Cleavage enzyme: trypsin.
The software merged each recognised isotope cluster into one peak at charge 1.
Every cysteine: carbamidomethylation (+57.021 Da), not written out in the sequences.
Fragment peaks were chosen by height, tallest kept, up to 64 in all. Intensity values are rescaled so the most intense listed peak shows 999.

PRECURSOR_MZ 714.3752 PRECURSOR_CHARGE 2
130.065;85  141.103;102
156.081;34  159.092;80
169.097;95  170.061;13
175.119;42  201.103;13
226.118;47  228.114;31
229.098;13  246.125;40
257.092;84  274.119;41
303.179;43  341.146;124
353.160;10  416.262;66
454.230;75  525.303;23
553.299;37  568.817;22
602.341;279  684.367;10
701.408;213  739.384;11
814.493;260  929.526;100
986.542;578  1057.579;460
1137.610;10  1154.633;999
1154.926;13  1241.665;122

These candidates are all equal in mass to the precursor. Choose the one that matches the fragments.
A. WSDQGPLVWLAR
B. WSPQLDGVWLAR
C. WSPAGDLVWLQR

C. Matched b and y ions per candidate: 4 for A, 7 for B and 12 for C.

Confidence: very high
Explained peaks: {"internal PA-28": 141.10, "imm(W)": 159.09, "internal PA": 169.10, "y1": 175.12, "internal PAG": 226.12, "a2": 246.13, "b2": 274.12, "y2": 303.18, "internal PAGD": 341.15, "b3-18": 353.16, "y3": 416.26, "internal PAGDL": 454.23, "internal PAGDLV": 553.30, "y10-18^2+": 568.82, "y4": 602.34, "y5": 701.41, "y6": 814.49, "y7": 929.53, "y8": 986.54, "y9": 1057.58, "y10-17": 1137.61, "y10": 1154.63, "y11": 1241.67}